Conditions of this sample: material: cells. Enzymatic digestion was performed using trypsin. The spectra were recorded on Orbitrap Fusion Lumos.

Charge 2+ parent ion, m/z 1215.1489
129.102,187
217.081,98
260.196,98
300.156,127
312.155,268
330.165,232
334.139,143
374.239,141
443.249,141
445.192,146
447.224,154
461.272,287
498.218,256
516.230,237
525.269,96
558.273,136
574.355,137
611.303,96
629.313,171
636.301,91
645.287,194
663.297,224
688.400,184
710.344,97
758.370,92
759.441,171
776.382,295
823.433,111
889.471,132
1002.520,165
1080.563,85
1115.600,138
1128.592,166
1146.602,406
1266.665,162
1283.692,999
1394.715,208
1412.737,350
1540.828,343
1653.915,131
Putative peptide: ISELDAFLKEPALNEANLSNLK [99%]
Calculated monoisotopic mass: 2428.2850 Da
Intensity explained: 84%
Stretches of unproven order: I1-E3, P11-A12, N14-E15, L21-K22
Assigned peaks: y(2)+ +LK 260.196, y(3)+ +N 374.239, y(4)+ +S 461.272, y(5)+ +L 574.355, y(6)+ +N 688.400, y(7)+ +A 759.441, y(9)+ +NE 1002.520, y(10)+ +L 1115.600, y(12)+ +PA 1283.692, y(13)+ +E 1412.737, y(14)+ +K 1540.828, y(15)+ +L 1653.915, b(3)+ +ISE 330.165, b(4)+ +L 443.249, b(5)+ +D 558.273, b(6)+ +A 629.313, b(7)+ +F 776.382, b(8)+ +L 889.471, b(10)+ +KE 1146.602, y(1)-H2O+ 129.102, y(12)-NH3+ 1266.665, y(13)-H2O+ 1394.715, b(3)-H2O+ 312.155, b(6)-H2O+ 611.303, b(7)-H2O+ 758.370, b(10)-H2O+ 1128.592, internal SE 217.081, internal LDA 300.156, internal DAF 334.139, internal SELD 445.192, internal LDAF 447.224, internal PALNE 525.269